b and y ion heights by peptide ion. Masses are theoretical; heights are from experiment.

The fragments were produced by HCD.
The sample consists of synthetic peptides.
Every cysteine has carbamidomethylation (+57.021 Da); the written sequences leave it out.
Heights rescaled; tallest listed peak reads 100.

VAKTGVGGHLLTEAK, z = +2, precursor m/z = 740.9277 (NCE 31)
147.113, 19 (y1);
171.113, 10 (b2);
218.150, 38 (y2);
299.208, 22 (b3);
347.193, 9 (y3);
400.255, 43 (b4);
448.240, 31 (y4);
457.277, 12 (b5);
460.769, 3 (b10 2+);
463.259, 2 (y9 2+);
517.311, 3 (b11 2+);
541.304, 3 (y11 2+);
556.345, 18 (b6);
561.324, 21 (y5);
567.835, 3 (b12 2+);
591.828, 20 (y12 2+);
613.367, 5 (b7);
632.356, 11 (b13 2+);
655.875, 97 (y13 2+);
667.875, 16 (b14 2+);
670.388, 2 (b8);
674.408, 14 (y6);
691.394, 40 (y14 2+);
811.467, 10 (y7);
868.489, 18 (y8);
920.531, 11 (b10);
925.510, 85 (y9);
1024.579, 22 (y10);
1033.615, 14 (b11);
1081.600, 81 (y11);
1134.663, 6 (b12);
1182.648, 100 (y12);
1263.706, 14 (b13);
1310.743, 9 (y13);
1334.743, 6 (b14)

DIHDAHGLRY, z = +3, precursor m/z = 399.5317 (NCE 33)
182.081, 12 (y1);
229.118, 2 (b2);
323.177, 29 (y5 2+);
338.182, 6 (y2);
358.696, 9 (y6 2+);
366.177, 9 (b3);
416.209, 17 (y7 2+);
451.266, 10 (y3);
481.204, 14 (b4);
484.738, 57 (y8 2+);
508.288, 100 (y4);
552.241, 4 (b5);
645.347, 22 (y5);
716.384, 43 (y6);
831.411, 39 (y7)

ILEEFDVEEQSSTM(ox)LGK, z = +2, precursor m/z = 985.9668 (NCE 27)
147.113, 7 (y1);
204.134, 37 (y2);
227.175, 61 (b2);
317.218, 21 (y3);
356.218, 31 (b3);
464.254, 16 (y4);
485.261, 33 (b4);
565.301, 17 (y5);
632.329, 10 (b5);
652.333, 21 (y6);
739.365, 41 (y7);
743.840, 4 (y13 2+);
747.356, 25 (b6);
846.424, 19 (b7);
867.424, 30 (y8);
872.883, 3 (y15 2+);
929.425, 4 (y16 2+);
975.467, 12 (b8);
996.467, 50 (y9);
1104.510, 6 (b9);
1125.509, 100 (y10);
1224.578, 34 (y11);
1232.568, 4 (b10);
1319.600, 2 (b11);
1339.605, 53 (y12);
1486.673, 32 (y13);
1615.716, 15 (y14);
1744.758, 11 (y15)

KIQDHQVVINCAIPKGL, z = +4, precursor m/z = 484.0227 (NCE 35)
132.102, 25 (y1);
159.113, 3 (y3 2+);
189.123, 2 (y2);
207.639, 5 (y4 2+);
242.186, 2 (b2);
317.218, 23 (y3);
375.698, 19 (b6 2+);
392.556, 2 (b10 3+);
414.271, 100 (y4);
425.233, 46 (b7 2+);
445.899, 2 (b11 3+);
474.767, 70 (b8 2+);
485.272, 2 (b4);
527.355, 26 (y5);
531.309, 30 (b9 2+);
588.330, 21 (b10 2+);
598.392, 4 (y6);
602.329, 3 (y16 3+);
622.331, 4 (b5);
668.346, 8 (b11 2+);
750.389, 3 (b6);
758.423, 1 (y7);
849.458, 7 (b7);
948.526, 8 (b8);
1061.610, 3 (b9);
1175.653, 2 (b10)

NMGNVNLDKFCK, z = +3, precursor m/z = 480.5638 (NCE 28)
147.113, 8 (y1);
246.091, 7 (b2);
303.112, 3 (b3);
307.143, 7 (y2);
349.171, 3 (y5 2+);
405.713, 1 (y6 2+);
454.212, 11 (y3);
462.734, 12 (y7 2+);
512.268, 10 (y8 2+);
569.290, 16 (y9 2+);
582.307, 8 (y4);
597.800, 100 (y10 2+);
663.321, 14 (y11 2+);
697.334, 12 (y5);
810.418, 8 (y6);
924.461, 17 (y7);
1023.529, 3 (y8)